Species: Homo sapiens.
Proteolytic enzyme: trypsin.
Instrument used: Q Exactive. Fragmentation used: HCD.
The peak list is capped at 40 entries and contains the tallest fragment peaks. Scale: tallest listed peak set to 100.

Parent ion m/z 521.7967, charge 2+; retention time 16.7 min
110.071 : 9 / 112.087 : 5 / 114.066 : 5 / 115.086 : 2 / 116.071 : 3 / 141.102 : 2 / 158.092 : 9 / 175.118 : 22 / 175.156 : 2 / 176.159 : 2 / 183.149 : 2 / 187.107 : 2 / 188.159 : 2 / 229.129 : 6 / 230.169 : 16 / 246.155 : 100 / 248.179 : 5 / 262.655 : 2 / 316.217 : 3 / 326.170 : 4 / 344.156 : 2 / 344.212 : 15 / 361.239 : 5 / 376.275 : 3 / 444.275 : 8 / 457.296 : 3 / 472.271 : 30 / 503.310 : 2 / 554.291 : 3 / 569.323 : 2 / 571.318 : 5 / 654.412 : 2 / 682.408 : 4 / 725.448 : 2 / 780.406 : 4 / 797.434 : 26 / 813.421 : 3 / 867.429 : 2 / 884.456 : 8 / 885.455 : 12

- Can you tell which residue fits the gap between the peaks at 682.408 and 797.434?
  The interval measures 115.026 and matches aspartate (D), residue mass 115.027.

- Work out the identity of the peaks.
  175.118 (y1 +R); 246.155 (y2 +A); 571.318 (y5 +PLD); 344.212 (b1 +[TMT6plex]-N); 472.271 (b2 +Q); 569.323 (b3 +P); 682.408 (b4 +L); 797.434 (b5 +D); 158.092 (y1-NH3); 229.129 (y2-NH3); 344.156 (y3-NH3); 554.291 (y5-NH3); 780.406 (b5-NH3); 316.217 (a1); 444.275 (a2); 654.412 (a4); 326.170 (internal-PLD); 112.087 (immonium R-NH3); 230.169 (cleaved tag)

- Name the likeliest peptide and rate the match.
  {"[TMT6plex]-NQPLDAR": 0.99}

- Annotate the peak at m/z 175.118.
  The ion observed at m/z 175.118 is y1. It represents the last residue (R), charge 1+.

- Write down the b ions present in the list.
  b1, b2, b3, b4 and b5.

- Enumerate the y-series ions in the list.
  y1, y2 and y5.

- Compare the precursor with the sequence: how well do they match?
  With a calculated m/z of 521.7958, the error comes to +1.8 ppm.